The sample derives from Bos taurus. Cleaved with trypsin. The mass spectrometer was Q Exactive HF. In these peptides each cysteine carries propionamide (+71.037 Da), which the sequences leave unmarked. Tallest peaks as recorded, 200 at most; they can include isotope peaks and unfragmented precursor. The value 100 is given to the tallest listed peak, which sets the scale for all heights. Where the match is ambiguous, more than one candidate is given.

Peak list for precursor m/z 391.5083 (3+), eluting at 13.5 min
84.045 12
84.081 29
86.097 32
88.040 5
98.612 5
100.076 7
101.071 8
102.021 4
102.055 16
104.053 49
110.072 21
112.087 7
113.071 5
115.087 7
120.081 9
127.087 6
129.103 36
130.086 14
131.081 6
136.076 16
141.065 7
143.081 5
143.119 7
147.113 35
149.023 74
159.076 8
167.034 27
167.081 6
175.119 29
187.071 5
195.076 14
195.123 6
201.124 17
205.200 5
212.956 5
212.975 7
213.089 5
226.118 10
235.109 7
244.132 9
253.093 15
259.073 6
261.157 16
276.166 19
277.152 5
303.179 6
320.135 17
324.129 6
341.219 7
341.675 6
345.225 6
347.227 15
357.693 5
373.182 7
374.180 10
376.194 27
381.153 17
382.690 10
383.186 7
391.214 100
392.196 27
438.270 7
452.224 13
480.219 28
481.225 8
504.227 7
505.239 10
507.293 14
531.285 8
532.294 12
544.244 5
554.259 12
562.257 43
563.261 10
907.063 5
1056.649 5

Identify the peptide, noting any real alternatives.
DHAGVMGESNR (near certain, 99%)

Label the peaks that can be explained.
imm E-H2O (84.045), a1+ (88.040), imm E (102.055), imm M (104.053), imm H (110.072), imm R-NH3 (112.087), y1+ (175.119), b2+ (253.093), b3+ (324.129), y3+ (376.194), b4+ (381.153), a5+ (452.224), b5+ (480.219), b5+ M+1 (481.225), y4+ (505.239), y5-H2O+ (544.244), y5+ (562.257), y5+ M+1 (563.261)

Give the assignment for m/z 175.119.
mz=175.119; ion=y1+; description=the last residue (R), charge 1+

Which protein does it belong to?
Rap1 GTPase-GDP dissociation stimulator 1 (RAP1GDS1, Q04173), residues 459 to 469.

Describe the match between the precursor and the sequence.
The calculated m/z equals 391.5086; accordingly, the error equals -0.8 ppm.

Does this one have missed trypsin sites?
None.